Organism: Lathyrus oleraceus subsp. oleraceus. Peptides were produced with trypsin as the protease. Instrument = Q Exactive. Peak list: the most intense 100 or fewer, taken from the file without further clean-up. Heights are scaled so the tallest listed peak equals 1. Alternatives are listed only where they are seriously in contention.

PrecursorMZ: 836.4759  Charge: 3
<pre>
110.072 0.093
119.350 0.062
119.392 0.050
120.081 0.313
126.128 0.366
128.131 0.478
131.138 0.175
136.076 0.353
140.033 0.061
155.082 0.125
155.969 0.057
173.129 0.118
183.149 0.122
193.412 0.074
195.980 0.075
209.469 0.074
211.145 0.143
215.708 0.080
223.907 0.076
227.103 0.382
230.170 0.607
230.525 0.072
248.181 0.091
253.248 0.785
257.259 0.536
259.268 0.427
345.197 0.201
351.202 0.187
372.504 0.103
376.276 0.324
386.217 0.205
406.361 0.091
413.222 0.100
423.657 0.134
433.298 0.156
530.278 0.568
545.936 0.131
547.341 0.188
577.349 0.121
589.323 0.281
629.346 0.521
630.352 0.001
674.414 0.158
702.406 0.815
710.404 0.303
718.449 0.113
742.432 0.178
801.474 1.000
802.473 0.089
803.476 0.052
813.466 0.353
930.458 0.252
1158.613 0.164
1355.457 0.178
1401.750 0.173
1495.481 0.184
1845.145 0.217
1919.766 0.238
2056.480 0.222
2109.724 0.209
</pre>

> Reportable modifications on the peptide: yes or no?
Yes, as follows: a TMT 6/10/11-plex tag on the N-terminus, deamidation on N1 and a TMT 6/10/11-plex tag on K19.

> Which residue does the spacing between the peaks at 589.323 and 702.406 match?
gap=113.083; residue=leucine or isoleucine (L/I); residue mass=113.084

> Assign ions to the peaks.
y1 (376.276), y2 (433.298), y3 (547.341), y4 (710.404), b1 (345.197), b3 (589.323), b4 (702.406), b5 (801.474), b8 (1158.613), a4 (674.414), Imm-Y (136.076), cleaved tag (230.170), reporter ion (126.128), reporter ion (128.131), reporter ion (131.138), b5 13C (802.473), b5 13C2 (803.476)

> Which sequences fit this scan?
(tmt)-N(deam)MIIVPEMIGSIIGVYNGK(tmt) (confident)

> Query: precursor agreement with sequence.
Theoretical m/z 836.4721; mass error +4.5 ppm.